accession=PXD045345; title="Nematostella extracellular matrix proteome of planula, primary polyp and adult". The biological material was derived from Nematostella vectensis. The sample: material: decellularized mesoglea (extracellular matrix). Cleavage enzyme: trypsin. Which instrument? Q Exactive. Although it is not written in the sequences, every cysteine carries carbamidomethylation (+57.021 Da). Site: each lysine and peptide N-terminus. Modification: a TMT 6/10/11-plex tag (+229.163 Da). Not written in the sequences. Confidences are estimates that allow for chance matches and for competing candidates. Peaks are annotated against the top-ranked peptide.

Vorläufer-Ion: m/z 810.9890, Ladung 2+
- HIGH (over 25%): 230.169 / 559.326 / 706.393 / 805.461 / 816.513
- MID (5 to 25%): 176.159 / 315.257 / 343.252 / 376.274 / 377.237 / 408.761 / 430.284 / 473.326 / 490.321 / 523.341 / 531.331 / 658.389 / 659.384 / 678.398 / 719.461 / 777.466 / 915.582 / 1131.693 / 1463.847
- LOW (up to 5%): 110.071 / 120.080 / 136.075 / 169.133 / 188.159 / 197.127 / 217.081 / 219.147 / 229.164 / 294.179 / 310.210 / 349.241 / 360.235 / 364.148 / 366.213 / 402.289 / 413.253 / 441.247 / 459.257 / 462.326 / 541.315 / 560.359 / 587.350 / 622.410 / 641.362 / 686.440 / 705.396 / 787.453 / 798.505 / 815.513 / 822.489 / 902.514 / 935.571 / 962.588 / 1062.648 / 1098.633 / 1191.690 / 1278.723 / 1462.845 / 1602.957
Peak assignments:
376.274	y1
523.341	y2
622.410	y3
719.461	y4
816.513	y5
408.761	y5^2
915.582	y6
1062.648	y7
1191.690	y8
1278.723	y9
343.252	b1
430.284	b2
559.326	b3
706.393	b4
805.461	b5
902.514	b6
1098.633	b8
541.315	b3-H2O
787.453	b5-H2O
315.257	a1
402.289	a2
531.331	a3
678.398	a4
777.466	a5
169.133	int VP-CO
197.127	int VP
217.081	int SE
294.179	int VPP
364.148	int SEF
441.247	int FVPP
120.080	imm F
230.169	tag ion
Sequence: LSEFVPPVFK
Reliability: confident
Modified residues: only the fixed ones; Molecular formula: C74[13C]8H127N13[15N]2O18; Mass error: -3.6 ppm; Matched intensity: 78%; Bond coverage: 9 of 9; Protein: WASH complex subunit strumpellin (NEMVEDRAFT_v1g105068, A7S567); Position in protein: 32-41; Organism: Nematostella vectensis; Residues whose order the peaks leave open: none